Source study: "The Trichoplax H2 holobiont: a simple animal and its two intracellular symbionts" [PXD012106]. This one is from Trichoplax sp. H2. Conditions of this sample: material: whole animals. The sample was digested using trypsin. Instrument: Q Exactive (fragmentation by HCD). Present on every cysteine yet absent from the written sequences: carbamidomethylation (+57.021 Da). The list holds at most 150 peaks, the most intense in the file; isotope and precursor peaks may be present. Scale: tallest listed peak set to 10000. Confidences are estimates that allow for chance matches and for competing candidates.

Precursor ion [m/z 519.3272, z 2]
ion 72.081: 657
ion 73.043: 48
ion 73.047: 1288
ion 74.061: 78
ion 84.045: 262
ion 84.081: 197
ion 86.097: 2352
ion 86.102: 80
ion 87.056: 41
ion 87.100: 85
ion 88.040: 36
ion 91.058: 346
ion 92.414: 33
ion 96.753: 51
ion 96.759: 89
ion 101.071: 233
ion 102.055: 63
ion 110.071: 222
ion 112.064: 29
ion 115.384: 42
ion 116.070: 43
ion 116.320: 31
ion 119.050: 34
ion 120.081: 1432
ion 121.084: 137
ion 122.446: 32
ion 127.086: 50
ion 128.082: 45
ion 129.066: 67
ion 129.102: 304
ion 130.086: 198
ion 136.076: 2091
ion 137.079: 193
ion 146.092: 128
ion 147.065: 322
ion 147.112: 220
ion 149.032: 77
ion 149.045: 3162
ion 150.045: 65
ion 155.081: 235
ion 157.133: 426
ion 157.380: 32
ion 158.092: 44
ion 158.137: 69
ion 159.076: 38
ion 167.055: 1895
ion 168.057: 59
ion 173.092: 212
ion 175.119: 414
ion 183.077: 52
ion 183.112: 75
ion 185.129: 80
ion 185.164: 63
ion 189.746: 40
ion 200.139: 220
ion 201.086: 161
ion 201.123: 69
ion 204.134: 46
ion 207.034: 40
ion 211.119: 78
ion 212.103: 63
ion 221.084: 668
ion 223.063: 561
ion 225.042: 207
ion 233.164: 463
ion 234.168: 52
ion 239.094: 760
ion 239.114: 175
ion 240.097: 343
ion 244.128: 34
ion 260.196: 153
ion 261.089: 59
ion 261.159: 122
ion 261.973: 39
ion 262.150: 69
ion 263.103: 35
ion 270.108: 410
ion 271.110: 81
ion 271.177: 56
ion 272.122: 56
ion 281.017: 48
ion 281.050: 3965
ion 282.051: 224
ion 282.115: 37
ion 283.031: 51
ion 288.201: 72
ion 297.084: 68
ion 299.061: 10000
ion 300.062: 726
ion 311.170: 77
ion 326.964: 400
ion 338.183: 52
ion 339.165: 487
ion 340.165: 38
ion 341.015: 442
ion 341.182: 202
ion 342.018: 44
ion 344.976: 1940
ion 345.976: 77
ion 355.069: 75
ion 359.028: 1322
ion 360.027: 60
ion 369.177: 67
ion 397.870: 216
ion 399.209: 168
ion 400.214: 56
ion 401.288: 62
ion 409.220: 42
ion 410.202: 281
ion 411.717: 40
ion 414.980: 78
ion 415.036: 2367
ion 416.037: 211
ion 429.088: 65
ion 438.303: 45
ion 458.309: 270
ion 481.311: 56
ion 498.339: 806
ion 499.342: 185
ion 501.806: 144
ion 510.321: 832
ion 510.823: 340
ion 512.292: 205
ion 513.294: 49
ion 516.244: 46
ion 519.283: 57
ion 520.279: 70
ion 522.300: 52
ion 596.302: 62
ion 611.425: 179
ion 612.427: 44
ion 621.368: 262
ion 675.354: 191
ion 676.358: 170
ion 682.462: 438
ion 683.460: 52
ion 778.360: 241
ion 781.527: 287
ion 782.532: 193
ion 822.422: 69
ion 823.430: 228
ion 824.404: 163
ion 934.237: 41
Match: QQVAIPIIR
Match probability: 0.99
Modified residues: none
Theoretical neutral mass: 1036.6393 Da
Intensity explained: 16%
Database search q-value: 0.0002
Neutral mass: 1036.640 Da
Order taken from the database: none
Peak identities: 86.097: immonium L/I | 510.321: p-H2O^2+ | 498.339: y(4) | 72.081: immonium V | 339.165: b(3)-NH3 | 682.462: y(6) | 175.119: y(1) | 510.823: p-H2O^2+ 13C | 781.527: y(7) | 410.202: b(4)-NH3 | 84.045: immonium Q-NH3 | 101.071: a(1) | 782.532: y(7) 13C | 499.342: y(4) 13C | 611.425: y(5) | 239.114: b(2)-H2O | 87.100: immonium L/I 13C | 288.201: y(2) | 401.288: y(3) | 271.177: y(2)-NH3 | 481.311: y(4)-NH3 | 338.183: b(3)-H2O | 522.300: b(5)-H2O | 683.460: y(6) 13C | 158.092: y(1)-NH3 | 612.427: y(5) 13C | 409.220: b(4)-H2O | 340.165: b(3)-NH3 13C